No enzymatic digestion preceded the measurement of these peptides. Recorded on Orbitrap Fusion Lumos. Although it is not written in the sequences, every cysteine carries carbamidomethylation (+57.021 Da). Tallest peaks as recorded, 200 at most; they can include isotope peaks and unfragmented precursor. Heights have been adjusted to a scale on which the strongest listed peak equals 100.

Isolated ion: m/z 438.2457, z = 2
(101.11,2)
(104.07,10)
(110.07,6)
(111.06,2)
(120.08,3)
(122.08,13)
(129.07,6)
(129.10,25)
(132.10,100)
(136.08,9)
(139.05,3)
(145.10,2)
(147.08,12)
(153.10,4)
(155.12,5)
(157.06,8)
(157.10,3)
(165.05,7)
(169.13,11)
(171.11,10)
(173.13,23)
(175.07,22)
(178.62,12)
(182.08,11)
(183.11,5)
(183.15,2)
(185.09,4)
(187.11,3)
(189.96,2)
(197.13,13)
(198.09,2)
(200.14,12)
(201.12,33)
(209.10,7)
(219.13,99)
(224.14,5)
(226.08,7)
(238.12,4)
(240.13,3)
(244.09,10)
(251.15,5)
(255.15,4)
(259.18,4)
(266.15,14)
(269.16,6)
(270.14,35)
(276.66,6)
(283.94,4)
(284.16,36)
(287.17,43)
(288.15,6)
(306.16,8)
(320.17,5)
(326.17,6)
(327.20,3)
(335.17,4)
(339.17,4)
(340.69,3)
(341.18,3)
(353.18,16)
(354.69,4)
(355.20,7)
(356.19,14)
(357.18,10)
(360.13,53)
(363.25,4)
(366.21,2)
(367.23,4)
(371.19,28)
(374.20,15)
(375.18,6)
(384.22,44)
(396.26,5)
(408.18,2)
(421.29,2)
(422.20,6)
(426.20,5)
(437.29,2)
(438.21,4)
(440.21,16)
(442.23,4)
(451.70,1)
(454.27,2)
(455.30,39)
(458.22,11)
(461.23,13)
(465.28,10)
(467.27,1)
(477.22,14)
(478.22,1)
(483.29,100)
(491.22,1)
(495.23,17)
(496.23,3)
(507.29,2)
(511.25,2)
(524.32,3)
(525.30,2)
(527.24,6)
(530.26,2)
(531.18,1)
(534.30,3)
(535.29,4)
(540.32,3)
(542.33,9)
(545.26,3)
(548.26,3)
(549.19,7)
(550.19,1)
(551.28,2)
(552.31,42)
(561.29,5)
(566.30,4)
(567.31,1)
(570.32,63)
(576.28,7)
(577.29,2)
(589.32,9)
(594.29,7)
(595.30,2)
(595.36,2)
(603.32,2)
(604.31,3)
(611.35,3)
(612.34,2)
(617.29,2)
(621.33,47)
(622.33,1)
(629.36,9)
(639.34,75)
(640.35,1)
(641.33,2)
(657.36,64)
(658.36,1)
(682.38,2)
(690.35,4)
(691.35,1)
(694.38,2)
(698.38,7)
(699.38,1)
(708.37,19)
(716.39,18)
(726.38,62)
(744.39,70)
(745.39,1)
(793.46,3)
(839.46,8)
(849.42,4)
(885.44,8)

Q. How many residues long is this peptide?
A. It contains 9 residues.

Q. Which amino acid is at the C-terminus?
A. L/I (leucine or isoleucine).

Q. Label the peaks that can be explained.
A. 132.10 (y1); 219.13 (y2); 306.16 (y3); 589.32 (y6); 200.14 (b2); 287.17 (b3); 384.22 (b4); 483.29 (b5); 570.32 (b6); 657.36 (b7); 744.39 (b8); 201.12 (y2-H2O); 288.15 (y3-H2O); 375.18 (y4-H2O); 183.11 (b2-NH3); 269.16 (b3-H2O); 270.14 (b3-NH3); 366.21 (b4-H2O); 465.28 (b5-H2O); 552.31 (b6-H2O); 276.66 (b6-H2O²⁺); 639.34 (b7-H2O); 320.17 (b7-H2O²⁺); 726.38 (b8-H2O); 101.11 (a1); 259.18 (a3); 455.30 (a5); 542.33 (a6); 629.36 (a7); 716.39 (a8); 147.08 (internal-SS-CO); 157.06 (internal-SS-H2O); 157.10 (internal-SP-CO); 169.13 (internal-PV-CO); 175.07 (internal-SS); 185.09 (internal-SP); 187.11 (internal-VS); 197.13 (internal-PV); 266.15 (internal-SPV-H2O); 284.16 (internal-SPV); 355.20 (internal-ASPV); 371.19 (internal-SPVS); 458.22 (internal-PVSSS); 640.35 (b7-H2O M+1); 658.36 (b7 M+1); 745.39 (b8 M+1)

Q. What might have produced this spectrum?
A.
  KASPVSSSL, probability 99%

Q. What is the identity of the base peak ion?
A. m/z 483.29 = b5; the first 5 residues (KASPV), charge 1+.

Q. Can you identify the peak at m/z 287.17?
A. The peak at m/z 287.17 is the ion b3, which here means the first 3 residues (KAS), charge 1+.

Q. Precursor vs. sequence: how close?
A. From the calculated m/z, 438.2453, an error of +1.0 ppm follows.

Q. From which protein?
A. Zinc finger protein 778 (ZNF778, Q96MU6, Homo sapiens), residues 288 to 296.